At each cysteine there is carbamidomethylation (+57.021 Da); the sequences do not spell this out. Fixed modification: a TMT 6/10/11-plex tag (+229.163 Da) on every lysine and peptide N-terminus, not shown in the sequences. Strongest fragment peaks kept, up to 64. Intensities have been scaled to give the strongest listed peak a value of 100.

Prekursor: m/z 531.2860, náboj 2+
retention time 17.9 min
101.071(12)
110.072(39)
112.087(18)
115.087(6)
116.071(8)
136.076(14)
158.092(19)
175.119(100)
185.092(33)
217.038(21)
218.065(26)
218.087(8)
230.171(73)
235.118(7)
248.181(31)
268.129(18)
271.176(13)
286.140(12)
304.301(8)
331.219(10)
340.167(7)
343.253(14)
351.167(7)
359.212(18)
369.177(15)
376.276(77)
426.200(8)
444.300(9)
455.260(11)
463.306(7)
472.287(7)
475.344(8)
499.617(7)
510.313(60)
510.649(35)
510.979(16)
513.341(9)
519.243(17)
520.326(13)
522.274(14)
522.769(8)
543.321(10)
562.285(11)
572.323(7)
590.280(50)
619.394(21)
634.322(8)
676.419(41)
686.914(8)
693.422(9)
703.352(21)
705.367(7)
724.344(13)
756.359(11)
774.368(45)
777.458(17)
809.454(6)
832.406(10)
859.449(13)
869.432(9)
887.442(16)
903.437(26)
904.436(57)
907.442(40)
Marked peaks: 175.119 is y1; 472.287 is y4; 543.321 is y5; 703.352 is y6; 359.212 is b1; 519.243 is b2; 590.280 is b3; 774.368 is b5; 887.442 is b6; 158.092 is y1-17; 271.176 is y2-17; 455.260 is y4-17; 756.359 is b5-18; 869.432 is b6-18; 331.219 is a1; 562.285 is a3; 859.449 is a6; 522.274 is precursor-18^2; 522.769 is precursor-17^2; 112.087 is imm(R-17); 230.171 is tag ion
Call: ECAPSLR
Certainty: 0.98
Modifications: only the fixed ones | Molecular formula: C41[13C]4H77N12[15N]O14S | Monoisotopic mass: 1060.5538 Da | Precursor error: +3.4 ppm | Explained intensity: 38% | Cleavages seen: 5 of 6 | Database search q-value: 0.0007 | Precursor neutral mass: 1060.557 Da

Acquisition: Sample origin: Rattus norvegicus. Experimental condition: material: adenohypophysis; multiplexed conditions: negative control and GnRH (gonadorelin) treated. Enzymatic digestion was performed using trypsin. Acquisition: HCD on Q Exactive HF.